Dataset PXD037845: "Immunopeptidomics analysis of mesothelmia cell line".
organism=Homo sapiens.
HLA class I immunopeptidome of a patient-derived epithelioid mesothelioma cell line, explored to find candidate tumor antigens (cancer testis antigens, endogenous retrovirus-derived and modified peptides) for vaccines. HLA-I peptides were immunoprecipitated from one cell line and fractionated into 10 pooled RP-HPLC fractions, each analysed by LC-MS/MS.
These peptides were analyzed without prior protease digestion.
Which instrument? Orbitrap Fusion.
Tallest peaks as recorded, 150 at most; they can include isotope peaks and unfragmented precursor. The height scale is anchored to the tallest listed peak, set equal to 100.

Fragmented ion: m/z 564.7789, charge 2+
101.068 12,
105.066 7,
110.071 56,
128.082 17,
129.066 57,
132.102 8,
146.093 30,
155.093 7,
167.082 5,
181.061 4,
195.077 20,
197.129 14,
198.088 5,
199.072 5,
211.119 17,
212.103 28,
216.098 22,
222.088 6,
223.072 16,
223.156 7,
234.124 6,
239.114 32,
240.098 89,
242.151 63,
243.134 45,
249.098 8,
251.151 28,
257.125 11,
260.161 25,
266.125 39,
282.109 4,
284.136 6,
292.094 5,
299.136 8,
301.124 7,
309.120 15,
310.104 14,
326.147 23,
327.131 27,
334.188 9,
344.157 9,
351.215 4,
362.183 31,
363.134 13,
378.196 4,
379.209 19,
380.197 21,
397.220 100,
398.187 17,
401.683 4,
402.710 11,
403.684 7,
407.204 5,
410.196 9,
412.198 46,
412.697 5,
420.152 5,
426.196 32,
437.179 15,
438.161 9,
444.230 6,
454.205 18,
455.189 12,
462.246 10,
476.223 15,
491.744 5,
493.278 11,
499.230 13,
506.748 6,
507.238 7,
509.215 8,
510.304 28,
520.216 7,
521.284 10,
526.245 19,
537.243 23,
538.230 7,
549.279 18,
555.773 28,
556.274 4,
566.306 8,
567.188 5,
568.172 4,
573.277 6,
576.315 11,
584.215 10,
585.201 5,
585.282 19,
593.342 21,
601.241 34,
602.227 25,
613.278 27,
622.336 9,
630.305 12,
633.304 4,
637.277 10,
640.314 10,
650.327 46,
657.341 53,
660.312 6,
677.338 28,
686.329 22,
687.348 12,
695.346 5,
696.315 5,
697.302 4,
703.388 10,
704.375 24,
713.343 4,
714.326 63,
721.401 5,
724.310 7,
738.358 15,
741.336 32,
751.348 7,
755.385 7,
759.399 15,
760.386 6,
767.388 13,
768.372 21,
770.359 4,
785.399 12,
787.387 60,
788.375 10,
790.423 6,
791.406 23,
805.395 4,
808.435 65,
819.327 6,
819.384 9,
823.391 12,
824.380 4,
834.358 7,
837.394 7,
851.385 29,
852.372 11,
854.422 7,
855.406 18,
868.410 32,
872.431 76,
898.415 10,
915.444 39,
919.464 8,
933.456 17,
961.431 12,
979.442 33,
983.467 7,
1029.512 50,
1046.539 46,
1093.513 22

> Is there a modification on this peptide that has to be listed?
Reportable modification: yes; oxidation on M5.

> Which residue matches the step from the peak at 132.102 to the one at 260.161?
The step is 128.059; glutamine (Q) has residue mass 128.059 and matches it.

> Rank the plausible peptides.
QQSQM(ox)LHQL
Posterior probability: 0.99

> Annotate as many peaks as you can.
{"110.071": "immonium H", "132.102": "y1+", "239.114": "b2-H2O+", "240.098": "b2-NH3+", "242.151": "y2-H2O+", "243.134": "y2-NH3+", "257.125": "b2+", "260.161": "y2+", "326.147": "b3-H2O+", "327.131": "b3-NH3+", "344.157": "b3+", "363.134": "int. SQM(ox)", "379.209": "y3-H2O+", "380.197": "y3-NH3+", "397.220": "y3+", "398.187": "int. M(ox)LH", "426.196": "b7-H2O++", "454.205": "b4-H2O+", "455.189": "b4-NH3+", "491.744": "y8-H2O++", "493.278": "y4-NH3+", "499.230": "b8++", "510.304": "y4+", "526.245": "int. QM(ox)LH", "555.773": "precursor-H2O++", "556.274": "precursor-H2O++ M+1", "593.342": "y5-CH4SO+", "601.241": "b5-H2O+", "602.227": "b5-NH3+", "640.314": "y5-NH3+", "657.341": "y5+", "714.326": "b6-H2O+", "721.401": "y6-CH4SO+", "768.372": "y6-NH3+", "785.399": "y6+", "805.395": "b7-CH4SO+", "808.435": "y7-CH4SO+", "851.385": "b7-H2O+", "852.372": "b7-NH3+", "854.422": "y7-H2O+", "855.406": "y7-NH3+", "872.431": "y7+", "933.456": "b8-CH4SO+", "979.442": "b8-H2O+", "983.467": "y8-NH3+"}

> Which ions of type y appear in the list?
y1, y2, y3, y4, y5, y6 and y7.

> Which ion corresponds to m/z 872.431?
The peak at m/z 872.431 comes from y7+, that is, the last 7 residues (SQMLHQL), charge 1+.